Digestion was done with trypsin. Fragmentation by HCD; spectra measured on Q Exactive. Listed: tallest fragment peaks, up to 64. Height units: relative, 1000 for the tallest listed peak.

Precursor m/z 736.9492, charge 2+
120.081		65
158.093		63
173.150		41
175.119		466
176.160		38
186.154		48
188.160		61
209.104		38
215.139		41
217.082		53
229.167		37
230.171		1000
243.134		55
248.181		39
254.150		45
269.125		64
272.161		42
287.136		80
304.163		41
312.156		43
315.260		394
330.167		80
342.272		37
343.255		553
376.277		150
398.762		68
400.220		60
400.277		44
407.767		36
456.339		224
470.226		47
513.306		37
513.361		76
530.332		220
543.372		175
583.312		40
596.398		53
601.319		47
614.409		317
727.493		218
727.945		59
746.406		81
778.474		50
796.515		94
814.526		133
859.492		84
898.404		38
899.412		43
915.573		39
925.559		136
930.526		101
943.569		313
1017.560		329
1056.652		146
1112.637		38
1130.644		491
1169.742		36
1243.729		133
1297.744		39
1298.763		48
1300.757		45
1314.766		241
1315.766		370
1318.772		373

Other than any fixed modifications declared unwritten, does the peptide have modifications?
Yep: a TMT 6/10/11-plex tag on the N-terminus.

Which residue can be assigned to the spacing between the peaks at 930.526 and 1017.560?
Measured gap 87.034 versus residue mass 87.032: a match to serine (S).

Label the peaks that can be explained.
175.119  y1
304.163  y2
530.332  y4
746.406  y6
859.492  y7
930.526  y8
1017.560  y9
1130.644  y10
343.255  b1
456.339  b2
543.372  b3
614.409  b4
727.493  b5
814.526  b6
943.569  b7
1056.652  b8
1169.742  b9
158.093  y1-NH3
287.136  y2-NH3
400.220  y3-NH3
513.306  y4-NH3
1112.637  y10-H2O
596.398  b4-H2O
796.515  b6-H2O
925.559  b7-H2O
315.260  a1
915.573  a7
727.945  precursor-H2O^2
215.139  int(EL-CO)
217.082  int(SE)
243.134  int(EL)
254.150  int(ISA-H2O)
272.161  int(ISA)
312.156  int(ISE-H2O)
330.167  int(ISE)
230.171  cleaved tag

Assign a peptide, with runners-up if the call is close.
(tmt)-IISAISELLER [confident]

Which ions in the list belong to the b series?
b1, b2, b3, b4, b5, b6, b7, b8 and b9.